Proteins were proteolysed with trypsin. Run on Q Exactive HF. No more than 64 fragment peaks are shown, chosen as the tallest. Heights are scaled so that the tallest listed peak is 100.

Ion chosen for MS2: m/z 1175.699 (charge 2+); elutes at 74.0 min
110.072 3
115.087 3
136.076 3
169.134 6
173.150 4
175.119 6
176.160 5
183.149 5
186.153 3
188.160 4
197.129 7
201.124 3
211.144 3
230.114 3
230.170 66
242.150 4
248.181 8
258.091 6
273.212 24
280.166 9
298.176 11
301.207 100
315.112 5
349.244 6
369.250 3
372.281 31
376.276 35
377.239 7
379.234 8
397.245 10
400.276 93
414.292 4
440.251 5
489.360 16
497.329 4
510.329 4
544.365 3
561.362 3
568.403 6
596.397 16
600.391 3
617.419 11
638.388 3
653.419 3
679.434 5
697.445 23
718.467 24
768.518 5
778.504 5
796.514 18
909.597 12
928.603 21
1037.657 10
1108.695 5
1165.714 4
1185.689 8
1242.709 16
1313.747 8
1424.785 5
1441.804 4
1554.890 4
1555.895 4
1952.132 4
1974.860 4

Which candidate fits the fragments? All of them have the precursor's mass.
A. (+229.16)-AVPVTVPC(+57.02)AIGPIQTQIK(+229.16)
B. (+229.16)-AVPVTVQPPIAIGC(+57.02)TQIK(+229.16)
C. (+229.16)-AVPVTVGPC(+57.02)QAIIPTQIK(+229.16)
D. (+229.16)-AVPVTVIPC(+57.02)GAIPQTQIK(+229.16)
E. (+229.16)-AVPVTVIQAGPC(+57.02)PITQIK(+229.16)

Option: E; peptide: (+229.16)-AVPVTVIQAGPC(+57.02)PITQIK(+229.16). Matched b and y ions: 11 for A, 11 for B, 12 for C, 13 for D and 20 for E.

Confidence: high, 99%
Assigned peaks: 376.276 [y1] | 489.360 [y2] | 617.419 [y3] | 718.467 [y4] | 928.603 [y6] | 1185.689 [y8] | 1242.709 [y9] | 1313.747 [y10] | 1441.804 [y11] | 1554.890 [y12] | 301.207 [b1] | 400.276 [b2] | 497.329 [b3] | 596.397 [b4] | 697.445 [b5] | 796.514 [b6] | 909.597 [b7] | 1037.657 [b8] | 1108.695 [b9] | 1165.714 [b10] | 600.391 [y3-NH3] | 1424.785 [y11-NH3] | 679.434 [b5-H2O] | 778.504 [b6-H2O] | 273.212 [a1] | 372.281 [a2] | 568.403 [a4] | 768.518 [a6] | 169.134 [internal-VP-CO] | 183.149 [internal-PI-CO] | 197.129 [internal-VP] | 201.124 [internal-VT] | 211.144 [internal-PI] | 230.114 [internal-TQ] | 242.150 [internal-IQ] | 258.091 [internal-PC(+57.02)] | 280.166 [internal-PVT-H2O] | 298.176 [internal-PVT] | 315.112 [internal-GPC(+57.02)] | 397.245 [internal-VPVT] | 440.251 [internal-PITQ] | 510.329 [internal-PVTVI] | 638.388 [internal-PVTVIQ] | 230.170 [tag ion] | 1555.895 [y12 M+1]